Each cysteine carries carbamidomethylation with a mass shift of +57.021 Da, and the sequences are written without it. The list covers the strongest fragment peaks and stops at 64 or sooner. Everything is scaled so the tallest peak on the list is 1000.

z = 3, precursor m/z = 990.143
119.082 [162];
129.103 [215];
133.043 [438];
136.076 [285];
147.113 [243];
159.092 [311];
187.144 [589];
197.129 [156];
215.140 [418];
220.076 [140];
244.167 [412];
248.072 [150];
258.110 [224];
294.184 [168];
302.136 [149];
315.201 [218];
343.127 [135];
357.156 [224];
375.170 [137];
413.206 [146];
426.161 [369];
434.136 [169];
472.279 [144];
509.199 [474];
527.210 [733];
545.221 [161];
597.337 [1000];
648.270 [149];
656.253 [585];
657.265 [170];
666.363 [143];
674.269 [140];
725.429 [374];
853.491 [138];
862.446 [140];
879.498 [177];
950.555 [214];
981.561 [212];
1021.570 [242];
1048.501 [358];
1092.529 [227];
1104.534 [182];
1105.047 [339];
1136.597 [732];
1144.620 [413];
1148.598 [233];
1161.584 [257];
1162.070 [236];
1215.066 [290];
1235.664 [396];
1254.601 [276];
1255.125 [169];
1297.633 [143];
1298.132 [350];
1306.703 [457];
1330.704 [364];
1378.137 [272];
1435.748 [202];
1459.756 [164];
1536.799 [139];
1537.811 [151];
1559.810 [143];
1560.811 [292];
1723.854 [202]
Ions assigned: 147.113 [y1 +K]; 244.167 [y2 +P]; 315.201 [y3 +A]; 597.337 [y6 +PGQ]; 725.429 [y7 +K]; 853.491 [y8 +Q]; 981.561 [y9 +Q]; 1144.620 [y10 +Y]; 1330.704 [y11 +W]; 1559.810 [y13 +TQ]; 1104.534 [y18^2]; 1297.633 [y22^2]; 215.140 [b2 +IT]; 375.170 [b3 +C]; 648.270 [b6 +SGE]; 129.103 [y1-H2O]; 197.129 [b2-H2O]; 357.156 [b3-H2O]; 1254.601 [b21-H2O^2]; 187.144 [a2]; 434.136 [internal CSGE]; 133.043 [imm(C(cam))]; 136.076 [imm(Y)]; 159.092 [imm(W)]; 1298.132 [y22^2 13C]
Candidates, best first:
1. ITCSGELLDEQYTQWYQQKPGQAPK - confident, 99%
Monoisotopic mass: 2967.4073 Da
Matched intensity: 43%

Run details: The proteins underwent trypsin digestion. What were the spectra measured on? LTQ Orbitrap Elite.